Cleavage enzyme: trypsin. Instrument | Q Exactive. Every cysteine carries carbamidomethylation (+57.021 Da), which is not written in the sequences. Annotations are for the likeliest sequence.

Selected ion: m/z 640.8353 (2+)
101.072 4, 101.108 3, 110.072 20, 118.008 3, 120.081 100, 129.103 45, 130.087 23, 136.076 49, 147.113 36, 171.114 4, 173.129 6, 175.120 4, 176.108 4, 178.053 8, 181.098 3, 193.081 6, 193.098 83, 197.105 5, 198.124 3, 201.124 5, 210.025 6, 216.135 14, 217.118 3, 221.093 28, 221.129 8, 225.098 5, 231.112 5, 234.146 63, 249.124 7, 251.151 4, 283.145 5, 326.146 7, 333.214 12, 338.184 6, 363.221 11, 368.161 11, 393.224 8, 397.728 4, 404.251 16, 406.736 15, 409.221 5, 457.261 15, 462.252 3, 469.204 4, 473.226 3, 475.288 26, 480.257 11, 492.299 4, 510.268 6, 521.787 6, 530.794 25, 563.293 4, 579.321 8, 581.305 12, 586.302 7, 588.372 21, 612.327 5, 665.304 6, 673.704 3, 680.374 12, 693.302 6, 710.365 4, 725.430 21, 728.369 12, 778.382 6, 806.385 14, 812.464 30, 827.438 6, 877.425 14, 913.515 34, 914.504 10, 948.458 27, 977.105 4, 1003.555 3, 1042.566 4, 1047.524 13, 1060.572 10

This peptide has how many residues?
Residue count: 12.

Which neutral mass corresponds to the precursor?
That works out to 1279.656 Da: (m/z − 1.00728) × 2.

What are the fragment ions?
147.113 -> y(1) +K, 234.146 -> y(2) +S, 333.214 -> y(3) +V, 404.251 -> y(4) +A, 475.288 -> y(5) +A, 588.372 -> y(6) +L, 725.430 -> y(7) +H, 363.221 -> y(7)^2, 812.464 -> y(8) +S, 406.736 -> y(8)^2, 913.515 -> y(9) +T, 457.261 -> y(9)^2, 1060.572 -> y(10) +F, 530.794 -> y(10)^2, 612.327 -> y(11)^2 +Y, 221.093 -> b(2) +GY, 368.161 -> b(3) +F, 469.204 -> b(4) +T, 693.302 -> b(6) +SH, 806.385 -> b(7) +L, 877.425 -> b(8) +A, 948.458 -> b(9) +A, 1047.524 -> b(10) +V, 129.103 -> y(1)-H2O, 130.087 -> y(1)-NH3, 216.135 -> y(2)-H2O, 217.118 -> y(2)-NH3, 397.728 -> y(8)-H2O^2, 1042.566 -> y(10)-H2O, 521.787 -> y(10)-H2O^2, 193.098 -> a(2), 665.304 -> a(6), 171.114 -> AV internal, 197.105 -> SH-CO internal, 221.129 -> FT-CO internal, 225.098 -> SH internal, 231.112 -> FT-H2O internal, 249.124 -> FT internal, 251.151 -> HL internal, 326.146 -> TSH internal, 338.184 -> SHL internal, 393.224 -> HLAA internal, 409.221 -> SHLA internal, 101.108 -> immonium K, 110.072 -> immonium H, 120.081 -> immonium F, 136.076 -> immonium Y

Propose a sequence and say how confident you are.
GYFTSHLAAVSK
Probability: 0.99

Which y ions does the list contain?
y1, y2, y3, y4, y5, y6, y7, y8, y9, y10 and y11.

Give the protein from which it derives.
Uncharacterized protein (MDCFG202_LOCUS249909, A0A2H3FXL6, Gibberella zeae), residues 114 to 125; number of other genes with the same peptide: 1.

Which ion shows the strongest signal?
The signal at m/z 120.081 is annotated immonium F: the immonium ion of phenylalanine.

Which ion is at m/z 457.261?
The identity of the m/z 457.261 peak is y(9)^2: the last 9 residues (TSHLAAVSK), charge 2+.